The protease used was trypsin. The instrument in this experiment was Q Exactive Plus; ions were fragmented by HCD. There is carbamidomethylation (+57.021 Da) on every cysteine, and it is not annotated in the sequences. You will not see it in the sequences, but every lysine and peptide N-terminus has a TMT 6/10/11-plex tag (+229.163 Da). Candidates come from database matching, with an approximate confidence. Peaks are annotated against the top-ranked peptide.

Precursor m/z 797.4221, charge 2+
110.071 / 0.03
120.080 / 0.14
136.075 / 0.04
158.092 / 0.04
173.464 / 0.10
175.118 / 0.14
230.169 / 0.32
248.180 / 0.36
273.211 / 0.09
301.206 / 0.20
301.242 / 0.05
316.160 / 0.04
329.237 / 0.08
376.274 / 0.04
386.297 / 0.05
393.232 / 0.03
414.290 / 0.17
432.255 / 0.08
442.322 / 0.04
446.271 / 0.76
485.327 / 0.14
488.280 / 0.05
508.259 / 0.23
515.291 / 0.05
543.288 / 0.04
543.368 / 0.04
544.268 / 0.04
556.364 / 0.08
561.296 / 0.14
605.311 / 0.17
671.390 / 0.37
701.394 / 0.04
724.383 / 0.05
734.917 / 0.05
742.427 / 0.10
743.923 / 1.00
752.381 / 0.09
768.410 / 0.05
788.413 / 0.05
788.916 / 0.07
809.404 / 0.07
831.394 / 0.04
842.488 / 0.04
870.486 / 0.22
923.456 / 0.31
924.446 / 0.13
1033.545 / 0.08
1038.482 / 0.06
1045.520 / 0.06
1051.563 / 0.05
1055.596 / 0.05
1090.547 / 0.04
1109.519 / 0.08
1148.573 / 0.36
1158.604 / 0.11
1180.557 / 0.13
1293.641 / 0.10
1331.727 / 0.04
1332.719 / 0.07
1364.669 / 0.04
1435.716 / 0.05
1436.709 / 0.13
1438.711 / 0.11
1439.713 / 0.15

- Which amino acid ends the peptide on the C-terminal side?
  R, arginine.

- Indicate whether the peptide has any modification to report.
  Yes, namely deamidation on N9.

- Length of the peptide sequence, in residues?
  13 amino acid residues.

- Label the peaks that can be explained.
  {"136.08": "Imm-Y", "158.09": "y1-NH3+", "175.12": "y1+", "230.17": "intact tag", "273.21": "a1+", "301.21": "b1+", "316.16": "y3-NH3+", "386.30": "a2+", "414.29": "b2+", "446.27": "y4+", "485.33": "b3+", "543.29": "y5-H2O+", "544.27": "y5-NH3+", "556.36": "b4+", "561.30": "y5+", "671.39": "b5+", "742.43": "b6+", "788.41": "prec-H2O++", "788.92": "prec-NH3++", "842.49": "a7+", "870.49": "b7+", "923.46": "y8+", "1033.55": "b8+", "1038.48": "y9+", "1109.52": "y10+", "1148.57": "b9+", "1180.56": "y11+", "1293.64": "y12+"}

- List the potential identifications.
  - ALAADAQYN(deam)LTGR (confidence 0.99)

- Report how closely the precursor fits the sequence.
  Referenced to the computed m/z of 797.4253, the error is -4.1 ppm.

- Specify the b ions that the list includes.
  b1, b2, b3, b4, b5, b6, b7, b8 and b9.

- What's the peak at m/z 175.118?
  The signal at m/z 175.118 is annotated y1+: the last residue (R), charge 1+.

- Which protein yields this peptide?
  RNA recognition motif-containing protein (CTHT_0044440, G0S940, Chaetomium thermophilum), residues 158 to 170.